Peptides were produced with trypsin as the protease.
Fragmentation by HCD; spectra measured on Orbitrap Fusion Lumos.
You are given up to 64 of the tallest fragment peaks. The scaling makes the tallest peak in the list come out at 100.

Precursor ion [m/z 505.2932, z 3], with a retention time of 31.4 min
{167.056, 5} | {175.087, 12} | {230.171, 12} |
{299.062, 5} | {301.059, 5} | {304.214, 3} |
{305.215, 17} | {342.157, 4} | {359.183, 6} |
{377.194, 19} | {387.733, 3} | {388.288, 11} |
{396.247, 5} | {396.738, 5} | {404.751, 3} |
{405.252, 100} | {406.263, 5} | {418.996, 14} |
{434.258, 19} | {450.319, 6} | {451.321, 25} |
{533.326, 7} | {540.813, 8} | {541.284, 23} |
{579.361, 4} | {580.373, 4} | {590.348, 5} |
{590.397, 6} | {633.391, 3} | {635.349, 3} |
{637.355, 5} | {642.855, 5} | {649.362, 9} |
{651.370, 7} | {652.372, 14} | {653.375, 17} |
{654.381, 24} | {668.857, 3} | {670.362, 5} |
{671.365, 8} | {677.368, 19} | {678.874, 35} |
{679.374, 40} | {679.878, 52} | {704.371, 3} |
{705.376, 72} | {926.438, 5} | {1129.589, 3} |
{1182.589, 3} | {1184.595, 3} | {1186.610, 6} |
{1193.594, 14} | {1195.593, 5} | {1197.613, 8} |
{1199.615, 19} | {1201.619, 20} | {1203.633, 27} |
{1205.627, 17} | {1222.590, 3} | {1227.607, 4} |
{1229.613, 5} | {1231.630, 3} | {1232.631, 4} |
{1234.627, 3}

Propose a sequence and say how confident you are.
{"[TMTpro]-EVGDW[Oxidation]RK[TMTpro]": "90%"}

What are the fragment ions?
451.321: y1 | 304.214: y2++ | 405.252: y3++ | 540.813: y6++ | 434.258: b1 | 533.326: b2 | 590.348: b3 | 705.376: b4 | 590.397: y2-NH3 | 396.738: y3-NH3++ | 406.263: a1 | 305.215: whole tag

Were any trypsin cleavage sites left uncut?
1 skipped, after R6.

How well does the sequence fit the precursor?
theoretical_mz=505.2921; error=+2.1 ppm.

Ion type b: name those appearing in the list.
b1, b2, b3 and b4.

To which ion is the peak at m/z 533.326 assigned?
Ion b2 is the peak at m/z 533.326: the first 2 residues (EV), charge 1+.